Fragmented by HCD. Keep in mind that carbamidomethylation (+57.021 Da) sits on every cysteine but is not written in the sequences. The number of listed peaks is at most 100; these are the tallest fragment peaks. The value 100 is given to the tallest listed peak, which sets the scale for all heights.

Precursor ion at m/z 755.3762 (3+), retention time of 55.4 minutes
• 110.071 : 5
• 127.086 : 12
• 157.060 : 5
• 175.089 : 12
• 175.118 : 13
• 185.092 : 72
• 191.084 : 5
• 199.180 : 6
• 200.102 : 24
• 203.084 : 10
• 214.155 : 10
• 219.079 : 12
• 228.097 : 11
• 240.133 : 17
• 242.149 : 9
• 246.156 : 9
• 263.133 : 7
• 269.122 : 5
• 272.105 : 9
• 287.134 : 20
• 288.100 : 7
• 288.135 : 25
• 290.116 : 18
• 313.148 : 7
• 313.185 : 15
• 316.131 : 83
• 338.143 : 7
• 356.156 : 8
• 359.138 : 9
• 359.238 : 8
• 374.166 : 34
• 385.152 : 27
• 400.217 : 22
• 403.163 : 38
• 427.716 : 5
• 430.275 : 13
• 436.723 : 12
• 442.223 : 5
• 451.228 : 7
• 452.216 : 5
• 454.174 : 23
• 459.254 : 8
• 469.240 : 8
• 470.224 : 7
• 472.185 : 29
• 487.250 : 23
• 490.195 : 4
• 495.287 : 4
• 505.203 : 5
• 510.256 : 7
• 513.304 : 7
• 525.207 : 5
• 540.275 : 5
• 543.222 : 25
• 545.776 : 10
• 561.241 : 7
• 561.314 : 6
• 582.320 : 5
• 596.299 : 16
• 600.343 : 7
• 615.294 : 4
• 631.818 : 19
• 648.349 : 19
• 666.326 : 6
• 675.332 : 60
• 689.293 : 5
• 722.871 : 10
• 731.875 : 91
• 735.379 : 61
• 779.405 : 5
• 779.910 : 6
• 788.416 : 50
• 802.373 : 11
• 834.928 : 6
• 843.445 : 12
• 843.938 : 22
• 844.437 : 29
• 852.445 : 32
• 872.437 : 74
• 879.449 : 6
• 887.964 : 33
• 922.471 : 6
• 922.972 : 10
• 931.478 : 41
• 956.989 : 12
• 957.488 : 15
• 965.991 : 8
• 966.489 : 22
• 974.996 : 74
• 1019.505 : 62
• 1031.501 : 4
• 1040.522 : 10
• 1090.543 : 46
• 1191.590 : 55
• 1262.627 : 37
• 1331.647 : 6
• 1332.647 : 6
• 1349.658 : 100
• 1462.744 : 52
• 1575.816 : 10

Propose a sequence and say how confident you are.
1. (+42.01)-AAMSSAQIISATAFHSSMALAR (prob. 0.99)

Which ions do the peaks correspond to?
immonium H	110.071
int(AM-CO)	175.089
y1	175.118
b2	185.092
int(MS-CO)	191.084
int(AQ)	200.102
int(AM)	203.084
int(QI-CO)	214.155
int(MS)	219.079
int(QI)	242.149
y2	246.156
int(SAQ-H2O)	269.122
int(AMS-H2O)	272.105
int(SAQ)	287.134
a3	288.135
int(AMS)	290.116
int(AQI)	313.185
b3	316.131
y3	359.238
int(SSAQ)	374.166
b4-H2O	385.152
int(SAQI)	400.217
b4	403.163
y8-H2O²⁺	427.716
y4	430.275
y8²⁺	436.723
b5-H2O	472.185
b5	490.195
y9²⁺	510.256
b6-H2O	543.222
y10²⁺	545.776
y5	561.314
y11²⁺	596.299
y12²⁺	631.818
y6	648.349
y13-H2O²⁺	666.326
y13²⁺	675.332
b7	689.293
y14-H2O²⁺	722.871
y14²⁺	731.875
y7	735.379
y15-H2O²⁺	779.405
y15-NH3²⁺	779.910
y15²⁺	788.416
b8	802.373
y16-H2O²⁺	843.445
y16-NH3²⁺	843.938
y16-NH3²⁺+i	844.437
y16²⁺	852.445
y8	872.437
y17-NH3²⁺	879.449
y17²⁺	887.964
y18-H2O²⁺	922.471
y18-NH3²⁺	922.972
y18²⁺	931.478
y19-H2O²⁺	965.991
y19-NH3²⁺	966.489
y19²⁺	974.996
y9	1019.505
y20²⁺	1040.522
y10	1090.543
y11	1191.590
y12	1262.627
y13-H2O	1331.647
y13-H2O+i	1332.647
y13	1349.658
y14	1462.744
y15	1575.816

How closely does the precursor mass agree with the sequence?
theoretical_mz=755.3769; error=-0.9 ppm.